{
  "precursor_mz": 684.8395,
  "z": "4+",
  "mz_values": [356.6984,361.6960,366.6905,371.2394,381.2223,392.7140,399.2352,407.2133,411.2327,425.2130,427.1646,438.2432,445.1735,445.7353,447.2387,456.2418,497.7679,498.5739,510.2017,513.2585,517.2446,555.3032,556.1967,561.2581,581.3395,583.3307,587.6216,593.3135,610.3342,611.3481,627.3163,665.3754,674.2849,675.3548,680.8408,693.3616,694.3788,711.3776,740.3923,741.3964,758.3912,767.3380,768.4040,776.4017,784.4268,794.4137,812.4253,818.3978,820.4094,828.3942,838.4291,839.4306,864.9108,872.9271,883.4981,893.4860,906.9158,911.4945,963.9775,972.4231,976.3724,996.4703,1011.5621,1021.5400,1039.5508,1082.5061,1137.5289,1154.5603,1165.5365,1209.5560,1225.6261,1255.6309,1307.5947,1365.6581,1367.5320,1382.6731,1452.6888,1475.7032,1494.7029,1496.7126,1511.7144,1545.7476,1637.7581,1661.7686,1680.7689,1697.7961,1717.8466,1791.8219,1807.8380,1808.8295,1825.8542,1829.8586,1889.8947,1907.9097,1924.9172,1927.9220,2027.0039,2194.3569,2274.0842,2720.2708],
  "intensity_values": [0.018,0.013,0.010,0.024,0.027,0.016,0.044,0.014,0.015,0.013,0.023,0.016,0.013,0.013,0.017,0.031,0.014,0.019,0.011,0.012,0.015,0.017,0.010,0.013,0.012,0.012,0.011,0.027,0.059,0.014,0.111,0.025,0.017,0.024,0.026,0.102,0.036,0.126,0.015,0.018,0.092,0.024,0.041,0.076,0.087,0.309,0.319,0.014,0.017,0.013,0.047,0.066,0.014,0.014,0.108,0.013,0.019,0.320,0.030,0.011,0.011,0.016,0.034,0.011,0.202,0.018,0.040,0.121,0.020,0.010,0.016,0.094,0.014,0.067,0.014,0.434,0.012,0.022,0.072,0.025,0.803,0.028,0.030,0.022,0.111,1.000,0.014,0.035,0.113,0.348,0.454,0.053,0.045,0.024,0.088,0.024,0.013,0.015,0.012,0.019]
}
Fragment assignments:
m/z 555.3032: y5
m/z 838.4291: y7
m/z 497.7679: y8^2+
m/z 1154.5603: y9
m/z 627.3163: y10^2+
m/z 1382.6731: y11
m/z 1511.7144: y12
m/z 1697.7961: y13
m/z 1825.8542: y14
m/z 1924.9172: y15
m/z 399.2352: b3
m/z 610.3342: b5
m/z 711.3776: b6
m/z 812.4253: b7
m/z 911.4945: b8
m/z 1039.5508: b9
m/z 1225.6261: b10
m/z 1137.5289: y9-NH3
m/z 1365.6581: y11-NH3
m/z 1494.7029: y12-NH3
m/z 1680.7689: y13-NH3
m/z 1807.8380: y14-H2O
m/z 1808.8295: y14-NH3
m/z 1907.9097: y15-NH3
m/z 381.2223: b3-H2O
m/z 693.3616: b6-H2O
m/z 794.4137: b7-H2O
m/z 893.4860: b8-H2O
m/z 1021.5400: b9-H2O
m/z 371.2394: a3
m/z 784.4268: a7
m/z 883.4981: a8
m/z 1011.5621: a9
m/z 445.1735: int WEE
m/z 513.2585: int VC(cam)RP
Peptide: EIRPNTTVQWEEVC(cam)RPWVSGHR
Confidence in the match: 99%
Other possibilities: nothing close
Modified residues: carbamidomethylation on C14
Formula: C119H182N38O35S
Calculated mass: 2735.3351 Da
Mass error: -2.2 ppm
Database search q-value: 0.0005
Protein match: Coagulation factor XIII A chain (F13a1, Q8BH61)
Species: Mus musculus
Measured neutral mass: 2735.329 Da
Stretches of unproven order: E1-R3, P4-N5, P16-W17, V18-R22

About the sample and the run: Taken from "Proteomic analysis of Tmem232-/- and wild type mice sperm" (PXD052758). The sample was prepared from Mus musculus. Sample details: material: sperm from caudal epididymis; time: 8 weeks old; multiplexed genotypes: Tmem232 knockout and wild type. Enzyme used for proteolysis: trypsin. These spectra were measured on timsTOF Pro. Fragment peaks have been charge-reduced to 1+ wherever their charge could be determined.